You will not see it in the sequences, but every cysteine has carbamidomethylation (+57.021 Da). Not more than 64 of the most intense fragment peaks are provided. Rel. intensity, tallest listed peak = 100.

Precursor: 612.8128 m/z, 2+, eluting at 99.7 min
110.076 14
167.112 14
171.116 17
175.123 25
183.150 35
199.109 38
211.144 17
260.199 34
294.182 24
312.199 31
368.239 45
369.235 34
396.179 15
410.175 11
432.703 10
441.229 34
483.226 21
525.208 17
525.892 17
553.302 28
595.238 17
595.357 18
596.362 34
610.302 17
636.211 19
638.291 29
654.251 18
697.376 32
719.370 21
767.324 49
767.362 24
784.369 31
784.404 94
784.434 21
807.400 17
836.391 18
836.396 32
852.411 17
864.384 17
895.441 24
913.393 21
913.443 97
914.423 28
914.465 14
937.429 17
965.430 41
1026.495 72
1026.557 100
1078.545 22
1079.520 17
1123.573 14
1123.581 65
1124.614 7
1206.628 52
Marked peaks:
- a(2), 171.12
- b(2), 199.11
- y(2), 260.20
- b(3)-H2O, 294.18
- b(3), 312.20
- b(4), 441.23
- b(9)(2+), 483.23
- y(6), 697.38
- y(7)-NH3, 767.36
- y(7), 784.40
- b(8), 836.39
- y(8)-H2O, 895.44
- y(8), 913.44
- b(9), 965.43
- y(10), 1123.57
Possible identities:
1. TPLESNGHEIK [0.99]
Mods: none | Formula: C52H85N15O19 | Monoisotopic mass: 1223.6146 Da | Explained intensity: 34% | Bond coverage: 7 of 10 | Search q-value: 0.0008 | Observed mass: 1223.611 Da | Order not fixed by the main ion series: N6-H8, I10-K11

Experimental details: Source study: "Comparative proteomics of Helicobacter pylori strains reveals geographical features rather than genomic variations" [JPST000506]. Conditions of this sample: organism: Helicobacter pylori. The protease here was trypsin.